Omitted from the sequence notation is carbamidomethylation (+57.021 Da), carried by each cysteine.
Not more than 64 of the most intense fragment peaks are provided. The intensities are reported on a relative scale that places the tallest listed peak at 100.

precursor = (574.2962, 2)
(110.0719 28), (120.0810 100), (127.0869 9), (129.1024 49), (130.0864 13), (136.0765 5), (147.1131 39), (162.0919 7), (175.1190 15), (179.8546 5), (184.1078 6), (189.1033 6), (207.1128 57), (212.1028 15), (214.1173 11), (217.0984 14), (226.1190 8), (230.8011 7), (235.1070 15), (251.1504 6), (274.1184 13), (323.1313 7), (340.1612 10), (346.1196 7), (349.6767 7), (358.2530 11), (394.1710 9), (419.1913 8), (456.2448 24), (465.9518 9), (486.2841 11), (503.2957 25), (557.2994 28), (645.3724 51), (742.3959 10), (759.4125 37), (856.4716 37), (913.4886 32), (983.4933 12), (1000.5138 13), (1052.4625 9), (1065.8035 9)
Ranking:
1. FSGPNAANNKK - very high
Molecular formula: C49H78N16O16
Monoisotopic mass: 1146.5782 Da
Mass error: -0.3 ppm
Share of listed intensity explained: 73%
Bond coverage: 7 of 10
From protein: Spermatid perinuclear RNA-binding protein (STRBP, Q96SI9)
Protein positions: 575-585
Protein's organism: Homo sapiens
Measured neutral mass: 1146.578 Da
Annotated peaks: immonium F at 120.0810 | a2 at 207.1128 | y6 at 645.3724 | y1-H2O at 129.1024 | y1 at 147.1131 | y8 at 856.4716 | y7 at 759.4125 | y9 at 913.4886 | y5-NH3 at 557.2994 | y4 at 503.2957 | b2 at 235.1070 | int. PN at 212.1028 | b2-H2O at 217.0984 | y10 at 1000.5138 | b3-H2O at 274.1184 | y1-NH3 at 130.0864 | y10-NH3 at 983.4933 | y7-NH3 at 742.3959 | int. GPNA at 340.1612 | int. PN-CO at 184.1078

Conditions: Sample from Homo sapiens. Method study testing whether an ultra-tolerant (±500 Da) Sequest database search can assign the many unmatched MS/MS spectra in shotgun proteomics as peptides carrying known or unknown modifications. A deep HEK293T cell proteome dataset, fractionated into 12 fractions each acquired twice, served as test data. Sample conditions: strain: HEK293T; material: cells; method: Q Exactive, data-dependent MS/MS. Fragmented by HCD.